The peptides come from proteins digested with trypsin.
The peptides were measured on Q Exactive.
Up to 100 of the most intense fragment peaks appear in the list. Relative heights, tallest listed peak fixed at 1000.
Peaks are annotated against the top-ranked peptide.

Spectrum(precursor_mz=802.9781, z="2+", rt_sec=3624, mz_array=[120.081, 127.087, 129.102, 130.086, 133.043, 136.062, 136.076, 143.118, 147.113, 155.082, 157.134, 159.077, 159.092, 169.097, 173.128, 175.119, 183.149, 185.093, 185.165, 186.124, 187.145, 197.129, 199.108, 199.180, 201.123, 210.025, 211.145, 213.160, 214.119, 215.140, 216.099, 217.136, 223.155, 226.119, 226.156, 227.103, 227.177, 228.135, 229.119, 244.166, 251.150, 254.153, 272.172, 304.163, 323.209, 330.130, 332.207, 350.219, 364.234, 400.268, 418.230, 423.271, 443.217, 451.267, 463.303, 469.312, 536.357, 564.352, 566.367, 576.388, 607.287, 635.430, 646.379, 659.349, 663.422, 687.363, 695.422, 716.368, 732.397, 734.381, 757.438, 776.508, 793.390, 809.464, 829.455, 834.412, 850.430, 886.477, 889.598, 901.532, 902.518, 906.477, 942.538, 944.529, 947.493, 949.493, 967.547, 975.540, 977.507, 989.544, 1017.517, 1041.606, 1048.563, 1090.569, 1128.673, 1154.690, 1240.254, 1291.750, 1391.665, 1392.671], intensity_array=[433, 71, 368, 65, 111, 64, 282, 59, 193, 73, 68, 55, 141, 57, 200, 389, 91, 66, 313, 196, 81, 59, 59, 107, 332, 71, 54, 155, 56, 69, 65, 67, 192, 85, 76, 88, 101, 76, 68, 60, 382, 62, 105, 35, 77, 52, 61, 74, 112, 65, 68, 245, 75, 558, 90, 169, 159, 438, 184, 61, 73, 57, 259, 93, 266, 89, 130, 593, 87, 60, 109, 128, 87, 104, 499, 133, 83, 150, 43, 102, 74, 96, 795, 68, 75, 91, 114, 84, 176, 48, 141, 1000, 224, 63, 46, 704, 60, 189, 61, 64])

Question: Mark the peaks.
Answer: 175.119 (y1), 304.163 (y2), 659.349 (y5), 716.368 (y6), 829.455 (y7), 942.538 (y8), 1041.606 (y9), 1154.690 (y10), 1291.750 (y11), 646.379 (y11++), 201.123 (b2), 451.267 (b4), 564.352 (b5), 663.422 (b6), 776.508 (b7), 173.128 (a2), 423.271 (a4), 536.357 (a5), 185.165 (int LV-CO), 199.180 (int LL-CO), 213.160 (int LV), 223.155 (int LH-CO), 227.177 (int LL), 251.150 (int LH), 350.219 (int HLV), 364.234 (int LLH), 463.303 (int LHLV)

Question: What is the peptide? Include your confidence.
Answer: SLLHLVLLGNQIER, probability 99%

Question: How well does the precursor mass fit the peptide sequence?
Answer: m/z (calc) = 802.9778; error = +0.4 ppm.